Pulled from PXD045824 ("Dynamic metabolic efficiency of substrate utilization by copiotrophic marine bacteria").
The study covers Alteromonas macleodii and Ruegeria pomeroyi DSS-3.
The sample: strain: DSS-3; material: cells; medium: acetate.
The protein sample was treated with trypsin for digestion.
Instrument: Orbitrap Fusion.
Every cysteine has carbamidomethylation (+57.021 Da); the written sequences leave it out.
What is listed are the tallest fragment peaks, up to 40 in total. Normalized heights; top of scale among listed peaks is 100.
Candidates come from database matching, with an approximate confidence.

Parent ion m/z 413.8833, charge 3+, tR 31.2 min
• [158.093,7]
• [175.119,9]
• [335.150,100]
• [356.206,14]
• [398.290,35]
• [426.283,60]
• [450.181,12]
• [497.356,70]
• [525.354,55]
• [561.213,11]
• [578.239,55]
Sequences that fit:
#1 RIGVVHQDCR (confidence 0.99)
Mods: only the fixed ones; Chemical formula: C50H86N20O15S; Monoisotopic mass: 1238.6302 Da; Explained intensity: 97%; Bonds covered: 6 of 9; Species: Ruegeria pomeroyi; Order not fixed by the main ion series: R1-V4
Interpreted peaks: y1 175.119; y2 335.150; y3 450.181; y4 578.239; b4 426.283; b5 525.354; y1-NH3 158.093; y4-NH3 561.213; a4 398.290; a5 497.356